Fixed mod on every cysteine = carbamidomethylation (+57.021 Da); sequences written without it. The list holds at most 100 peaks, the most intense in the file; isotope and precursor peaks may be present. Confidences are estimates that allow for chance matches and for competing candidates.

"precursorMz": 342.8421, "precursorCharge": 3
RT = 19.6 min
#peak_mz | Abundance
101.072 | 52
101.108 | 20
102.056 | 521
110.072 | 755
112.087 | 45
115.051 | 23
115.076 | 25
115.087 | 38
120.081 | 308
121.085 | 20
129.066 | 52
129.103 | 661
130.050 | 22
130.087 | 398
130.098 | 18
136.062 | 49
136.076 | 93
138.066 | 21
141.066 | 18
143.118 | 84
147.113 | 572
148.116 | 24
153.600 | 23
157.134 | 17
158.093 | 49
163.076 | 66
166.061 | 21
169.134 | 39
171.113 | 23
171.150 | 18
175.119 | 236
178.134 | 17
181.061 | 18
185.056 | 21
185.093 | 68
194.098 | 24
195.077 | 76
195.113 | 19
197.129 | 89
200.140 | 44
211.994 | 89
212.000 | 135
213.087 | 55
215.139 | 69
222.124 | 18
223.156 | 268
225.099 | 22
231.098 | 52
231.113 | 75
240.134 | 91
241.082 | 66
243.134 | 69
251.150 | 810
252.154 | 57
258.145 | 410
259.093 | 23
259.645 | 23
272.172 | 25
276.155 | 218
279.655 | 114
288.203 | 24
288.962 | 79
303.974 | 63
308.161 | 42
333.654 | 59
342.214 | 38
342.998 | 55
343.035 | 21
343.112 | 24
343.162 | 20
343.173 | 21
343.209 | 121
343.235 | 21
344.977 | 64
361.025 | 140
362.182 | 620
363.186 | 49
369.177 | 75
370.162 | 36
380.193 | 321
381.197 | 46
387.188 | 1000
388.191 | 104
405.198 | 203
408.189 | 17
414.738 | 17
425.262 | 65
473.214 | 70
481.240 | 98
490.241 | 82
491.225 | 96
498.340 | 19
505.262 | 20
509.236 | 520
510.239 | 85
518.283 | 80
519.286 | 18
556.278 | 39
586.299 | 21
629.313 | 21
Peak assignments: 101.108 imm K; 102.056 imm E; 110.072 imm H; 129.103 y1-H2O+; 130.087 y1-NH3+; 147.113 y1+; 148.116 y1+ 13C; 194.098 y3-H2O++; 215.139 int(LE-CO); 223.156 a2+; 231.098 int(EE-CO); 241.082 int(EE-H2O); 243.134 int(LE); 251.150 b2+; 252.154 b2+ 13C; 258.145 y2-H2O+; 259.093 int(EE); 259.645 y4++; 276.155 y2+; 362.182 b3-H2O+; 363.186 b3-H2O+ 13C; 380.193 b3+; 381.197 b3+ 13C; 387.188 y3-H2O+; 388.191 y3-H2O+ 13C; 405.198 y3+; 481.240 a4+; 491.225 b4-H2O+; 509.236 b4+; 510.239 b4+ 13C; 518.283 y4+; 519.286 y4+ 13C; 629.313 y5-H2O+
First choice: HLEELEEK
Probability: 99%
Precursor mass error: +1.5 ppm
Intensity explained: 70%
Bonds covered: 6 of 7
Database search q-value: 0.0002

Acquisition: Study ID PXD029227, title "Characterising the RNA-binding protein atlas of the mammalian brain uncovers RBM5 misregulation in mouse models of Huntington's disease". The sample was taken from Mus musculus. Sample conditions: material: brain hemisphere dissociated cells; genotype: wild type (R6/2 littermate); treatment: UV cross-linked (254 nm); extract: oligo(dT) pull-down of RNA-bound peptides; method: Q Exactive HF, C18 nanoLC, DDA. Enzyme used for proteolysis: trypsin. For these spectra the fragmentation method was HCD.